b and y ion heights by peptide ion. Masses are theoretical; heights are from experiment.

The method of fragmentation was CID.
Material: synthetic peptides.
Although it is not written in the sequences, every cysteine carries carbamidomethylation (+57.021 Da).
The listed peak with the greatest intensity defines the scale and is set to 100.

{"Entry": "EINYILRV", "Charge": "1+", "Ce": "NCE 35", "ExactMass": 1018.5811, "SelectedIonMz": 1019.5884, "mz": [357.177,387.271,520.240,633.324,663.419,746.408,777.462,890.546,902.509], "intensity": [11,8,24,19,12,6,9,97,100], "assignment": ["b(3)","y(3)","b(4)","b(5)","y(5)","b(6)","y(6)","y(7)","b(7)"]}

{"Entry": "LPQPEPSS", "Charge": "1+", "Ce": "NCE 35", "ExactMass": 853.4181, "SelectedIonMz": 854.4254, "mz": [290.135,339.203,419.177,436.255,516.230,565.298,644.289,662.351,741.341,749.383], "intensity": [59,15,4,2,100,83,19,2,27,14], "assignment": ["y(3)","b(3)","y(4)","b(4)","y(5)","b(5)","y(6)","b(6)","y(7)","b(7)"]}

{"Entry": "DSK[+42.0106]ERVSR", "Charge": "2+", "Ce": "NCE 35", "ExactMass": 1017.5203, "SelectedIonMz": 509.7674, "mz": [175.119,259.164,262.151,361.219,373.172,408.738,422.712,452.254,502.214,517.320,658.315,757.384,844.416], "intensity": [3,5,2,3,2,1,1,100,3,2,2,2,4], "assignment": ["y(1)","y(4)²⁺","y(2)","y(3)","b(3)","y(6)²⁺","b(7)²⁺","y(7)²⁺","b(4)","y(4)","b(5)","b(6)","b(7)"]}

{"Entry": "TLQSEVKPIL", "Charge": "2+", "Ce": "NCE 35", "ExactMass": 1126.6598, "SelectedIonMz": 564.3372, "mz": [215.139,245.186,342.239,343.198,393.242,393.721,430.230,442.248,457.271,470.334,498.790,513.813,569.402,658.341,698.445,785.477,786.436,883.488,913.535,996.572], "intensity": [25,8,41,20,2,3,7,7,100,54,56,7,8,42,14,64,41,5,51,19], "assignment": ["b(2)","y(2)","y(3)","b(3)","y(7)²⁺","b(7)²⁺","b(4)","b(8)²⁺","y(8)²⁺","y(4)","b(9)²⁺","y(9)²⁺","y(5)","b(6)","y(6)","y(7)","b(7)","b(8)","y(8)","b(9)"]}

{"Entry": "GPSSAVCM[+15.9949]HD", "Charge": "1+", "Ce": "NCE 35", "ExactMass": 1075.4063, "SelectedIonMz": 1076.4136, "mz": [400.183,418.139,578.170,659.282,677.238,748.275,806.317,835.307,922.339,943.376,1019.392], "intensity": [2,2,46,9,18,26,10,71,79,100,8], "assignment": ["b(5)","y(3)","y(4)","b(7)","y(5)","y(6)","b(8)","y(7)","y(8)","b(9)","y(9)"]}

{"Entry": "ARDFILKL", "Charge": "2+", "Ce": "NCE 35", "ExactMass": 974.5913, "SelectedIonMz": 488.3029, "mz": [228.146,260.197,343.172,373.281,374.734,422.756,603.325,633.433,716.409,748.460,844.504], "intensity": [1,14,6,5,1,3,28,4,100,2,7], "assignment": ["b(2)","y(2)","b(3)","y(3)","y(6)²⁺","b(7)²⁺","b(5)","y(5)","b(6)","y(6)","b(7)"]}

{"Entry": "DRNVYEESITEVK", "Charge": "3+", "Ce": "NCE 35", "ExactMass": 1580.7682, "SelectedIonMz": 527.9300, "mz": [243.127,246.181,272.135,295.181,324.659,338.697,375.224,386.178,389.180,403.219,453.701,467.740,476.271,485.247,497.217,549.272,553.759,589.356,598.806,604.283,648.310,655.827,668.804,676.388,718.339,777.353,805.430,906.395,934.473,993.427], "intensity": [4,13,5,6,17,10,30,6,33,17,35,14,100,54,75,8,25,42,5,42,32,7,23,49,56,21,25,7,14,6], "assignment": ["b(4)²⁺","y(2)","b(2)","y(5)²⁺","b(5)²⁺","y(6)²⁺","y(3)","b(3)","b(6)²⁺","y(7)²⁺","b(7)²⁺","y(8)²⁺","y(4)","b(4)","b(8)²⁺","y(9)²⁺","b(9)²⁺","y(5)","y(10)²⁺","b(10)²⁺","b(5)","y(11)²⁺","b(11)²⁺","y(6)","b(12)²⁺","b(6)","y(7)","b(7)","y(8)","b(8)"]}

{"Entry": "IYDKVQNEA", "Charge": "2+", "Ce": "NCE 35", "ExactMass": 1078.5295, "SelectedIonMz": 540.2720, "mz": [219.098,277.155,333.140,374.205,392.182,431.227,461.199,483.730,495.748,520.277,560.267,619.345,688.362,747.404,803.389,861.446,966.453], "intensity": [2,20,17,2,12,5,14,4,100,12,7,4,6,33,59,10,10], "assignment": ["y(2)","b(2)","y(3)","b(6)²⁺","b(3)","b(7)²⁺","y(4)","y(8)²⁺","b(8)²⁺","b(4)","y(5)","b(5)","y(6)","b(6)","y(7)","b(7)","y(8)"]}

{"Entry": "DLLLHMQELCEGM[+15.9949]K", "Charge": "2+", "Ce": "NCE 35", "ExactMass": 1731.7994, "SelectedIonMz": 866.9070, "mz": [294.148,342.202,351.170,455.286,480.212,505.718,547.289,571.238,592.345,627.305,639.767,640.243,696.309,720.336,723.386,752.852,753.327,793.854,809.393,851.444,882.370,980.487,1010.428,1093.571,1141.469,1253.602,1278.528,1382.644,1391.612,1439.666,1586.701], "intensity": [14,36,7,14,14,7,21,14,57,7,79,64,79,36,64,50,50,43,64,86,29,64,50,64,100,21,93,50,21,14,14], "assignment": ["y(2)","b(3)","y(3)","b(4)","y(4)","y(8)²⁺","b(9)²⁺","y(9)²⁺","b(5)","b(10)²⁺","y(10)²⁺","y(5)","y(11)²⁺","b(12)²⁺","b(6)","y(12)²⁺","y(6)","b(13)²⁺","y(13)²⁺","b(7)","y(7)","b(8)","y(8)","b(9)","y(9)","b(10)","y(10)","b(11)","y(11)","b(12)","b(13)"]}

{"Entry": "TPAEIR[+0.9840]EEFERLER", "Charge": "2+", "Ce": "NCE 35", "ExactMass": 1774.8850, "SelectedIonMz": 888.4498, "mz": [304.162,399.187,399.703,417.246,464.225,489.754,512.271,554.275,573.347,669.357,680.331,689.360,736.873,753.881,789.400,798.399,801.394,837.926,849.458,927.442,978.500,1074.510,1107.543,1203.553,1359.654,1472.738,1577.792,1601.781], "intensity": [7,17,10,19,2,2,41,2,65,9,9,44,26,3,68,20,23,3,100,3,66,8,69,18,3,4,7,28], "assignment": ["y(2)","b(4)","b(7)²⁺","y(3)","b(8)²⁺","y(7)²⁺","b(5)","y(8)²⁺","y(4)","b(6)","b(11)²⁺","y(10)²⁺","b(12)²⁺","y(11)²⁺","y(12)²⁺","b(7)","b(13)²⁺","y(13)²⁺","y(6)","b(8)","y(7)","b(9)","y(8)","b(10)","b(11)","b(12)","y(12)","b(13)"]}

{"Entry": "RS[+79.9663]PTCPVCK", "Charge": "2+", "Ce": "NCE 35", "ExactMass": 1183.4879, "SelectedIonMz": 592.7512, "mz": [307.143,324.107,341.623,390.149,406.212,439.683,503.265,514.701,519.698,663.295,682.238,861.396,878.359,1028.394,1038.390], "intensity": [36,64,2,1,3,3,55,2,5,13,17,100,32,1,15], "assignment": ["y(2)","b(2)","b(5)²⁺","b(6)²⁺","y(3)","b(7)²⁺","y(4)","y(8)²⁺","b(8)²⁺","y(5)","b(5)","y(7)","b(7)","y(8)","b(8)"]}

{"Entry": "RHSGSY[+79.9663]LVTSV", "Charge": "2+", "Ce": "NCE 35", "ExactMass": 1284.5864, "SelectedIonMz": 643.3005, "mz": [205.118,294.167,306.166,381.199,384.645,405.234,438.221,441.187,490.721,518.318,525.253,541.245,565.250,584.761,761.348,768.282,848.380,881.367,905.402,980.435,992.434,1081.483,1129.493], "intensity": [7,5,20,3,5,3,2,38,81,9,4,61,6,23,2,13,1,28,1,100,3,16,2], "assignment": ["y(2)","b(2)","y(3)","b(3)","b(6)²⁺","y(4)","b(4)","b(7)²⁺","b(8)²⁺","y(5)","b(5)","b(9)²⁺","y(10)²⁺","b(10)²⁺","y(6)","b(6)","y(7)","b(7)","y(8)","b(8)","y(9)","b(9)","y(10)"]}

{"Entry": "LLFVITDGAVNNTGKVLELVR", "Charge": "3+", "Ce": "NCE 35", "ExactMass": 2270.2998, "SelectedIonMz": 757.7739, "mz": [227.175,274.187,374.244,387.271,428.784,457.295,473.312,507.819,516.314,564.840,586.396,621.862,629.398,671.396,687.444,706.915,728.466,735.425,772.428,792.939,802.471,821.962,843.463,856.561,859.492,878.504,900.005,913.583,930.529,943.025,949.539,999.567,1014.631,1023.073,1029.598,1049.101,1079.615,1143.641], "intensity": [5,1,11,3,1,2,14,2,5,4,13,11,7,14,7,9,4,34,3,36,5,6,99,2,4,3,100,1,5,7,45,8,5,99,5,2,3,1], "assignment": ["b(2)","y(2)","b(3)","y(3)","y(7)²⁺","y(8)²⁺","b(4)","y(9)²⁺","y(4)","y(10)²⁺","b(5)","y(11)²⁺","y(5)","y(12)²⁺","b(6)","y(13)²⁺","y(6)","y(14)²⁺","b(15)²⁺","y(15)²⁺","b(7)","b(16)²⁺","y(16)²⁺","y(7)","b(8)","b(17)²⁺","y(17)²⁺","y(8)","b(9)","b(18)²⁺","y(18)²⁺","b(19)²⁺","y(9)","y(19)²⁺","b(10)","b(20)²⁺","y(20)²⁺","b(11)"]}

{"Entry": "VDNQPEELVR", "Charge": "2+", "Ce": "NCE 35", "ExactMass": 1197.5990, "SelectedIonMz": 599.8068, "mz": [175.119,215.103,274.187,329.146,387.271,435.738,457.204,492.759,516.314,550.273,645.357,683.299,742.409,812.342,870.468,925.426,984.511,1024.495,1099.538], "intensity": [3,2,4,4,5,1,29,17,4,3,2,2,100,2,6,3,4,7,1], "assignment": ["y(1)","b(2)","y(2)","b(3)","y(3)","y(7)²⁺","b(4)","y(8)²⁺","y(4)","y(9)²⁺","y(5)","b(6)","y(6)","b(7)","y(7)","b(8)","y(8)","b(9)","y(9)"]}